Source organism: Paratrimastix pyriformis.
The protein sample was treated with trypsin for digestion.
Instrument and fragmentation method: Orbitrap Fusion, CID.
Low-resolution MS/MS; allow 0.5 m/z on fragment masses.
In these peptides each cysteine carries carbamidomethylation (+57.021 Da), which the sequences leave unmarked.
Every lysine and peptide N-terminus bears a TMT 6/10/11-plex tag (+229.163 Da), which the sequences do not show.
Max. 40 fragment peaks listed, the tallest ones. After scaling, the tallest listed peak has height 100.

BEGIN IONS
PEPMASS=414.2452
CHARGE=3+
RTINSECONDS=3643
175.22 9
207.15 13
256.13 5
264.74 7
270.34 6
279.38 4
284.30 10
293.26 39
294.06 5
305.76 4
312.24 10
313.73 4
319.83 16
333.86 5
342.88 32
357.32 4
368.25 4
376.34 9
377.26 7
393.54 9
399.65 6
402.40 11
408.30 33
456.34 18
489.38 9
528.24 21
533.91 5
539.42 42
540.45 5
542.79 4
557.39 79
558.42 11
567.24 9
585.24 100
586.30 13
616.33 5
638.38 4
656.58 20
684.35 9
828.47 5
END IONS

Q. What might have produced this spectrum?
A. ILTVGDTHR (99%)

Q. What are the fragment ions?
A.
y1 +R	175.22
y2 +H	312.24
y3²⁺ +T	207.15
y4 +D	528.24
y4²⁺	264.74
y5 +G	585.24
y5²⁺	293.26
y6 +V	684.35
y6²⁺	342.88
y7²⁺ +T	393.54
b2 +IL	456.34
b3 +T	557.39
b4 +V	656.58
b5²⁺ +G	357.32
b6 +D	828.47
b8²⁺ +TH	533.91
y5-H2O	567.24
y5-H2O²⁺	284.30
y6-H2O²⁺	333.86
b3-H2O	539.42
b4-H2O	638.38
b4-H2O²⁺	319.83
precursor-H2O³⁺	408.30
b3-H2O 13C	540.45
b3 13C	558.42
y5 13C	586.30

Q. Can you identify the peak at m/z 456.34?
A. Identity of m/z 456.34: b2 - the first 2 residues (IL), charge 1+.